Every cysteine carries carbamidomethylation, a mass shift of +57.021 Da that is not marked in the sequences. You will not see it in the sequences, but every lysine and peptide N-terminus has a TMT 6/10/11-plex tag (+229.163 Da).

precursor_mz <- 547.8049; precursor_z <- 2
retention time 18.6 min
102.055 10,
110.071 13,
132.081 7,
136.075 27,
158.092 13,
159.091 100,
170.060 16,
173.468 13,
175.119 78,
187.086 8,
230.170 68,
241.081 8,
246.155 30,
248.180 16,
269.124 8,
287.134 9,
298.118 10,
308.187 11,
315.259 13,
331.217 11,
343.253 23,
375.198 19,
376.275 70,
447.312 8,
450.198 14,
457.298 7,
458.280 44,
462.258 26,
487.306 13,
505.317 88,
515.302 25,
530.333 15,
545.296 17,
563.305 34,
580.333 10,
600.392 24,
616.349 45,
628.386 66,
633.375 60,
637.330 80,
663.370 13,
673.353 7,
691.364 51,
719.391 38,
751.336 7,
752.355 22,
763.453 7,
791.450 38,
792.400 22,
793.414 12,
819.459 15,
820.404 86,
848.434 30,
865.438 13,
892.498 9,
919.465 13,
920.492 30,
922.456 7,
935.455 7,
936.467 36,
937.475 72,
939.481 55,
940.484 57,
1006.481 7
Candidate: LN[Deamidated]GIYER - high
Mass error: -1.7 ppm; Explained intensity: 34%; Backbone bonds with an ion: 6 of 6; From protein: Glutathione reductase (CTHT_0001910, G0RZ70); Position in protein: 99-105; Protein's organism: Chaetomium thermophilum; Observed mass: 1093.595 Da; Residues the ladder does not order: none
Fragment assignments: y5 (637.330); y1 (175.119); whole tag (230.170); b4 (628.386); b2 (458.280); b5 (791.450); b6 (920.492); imm Y (136.075); b3 (515.302); a4 (600.392); b1 (343.253); y6 (752.355); y3-NH3 (450.198); y1-NH3 (158.092); a1 (315.259); a3 (487.306); imm E (102.055); a6 (892.498); y2-NH3 (287.134); a5 (763.453)

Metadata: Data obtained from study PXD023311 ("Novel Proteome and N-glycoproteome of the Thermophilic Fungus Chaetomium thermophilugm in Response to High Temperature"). The sample comes from Thermochaetoides thermophila. Experimental condition: strain: CGMCC 3.17990; material: mycelium; medium: CCM medium; time: 3 days growth; temperature: 30, 50 and 55 °C mixed in one TMT set; fraction: 13. Peptides were produced with trypsin as the protease. The fragmentation method was HCD, and the measurements were made on Q Exactive Plus.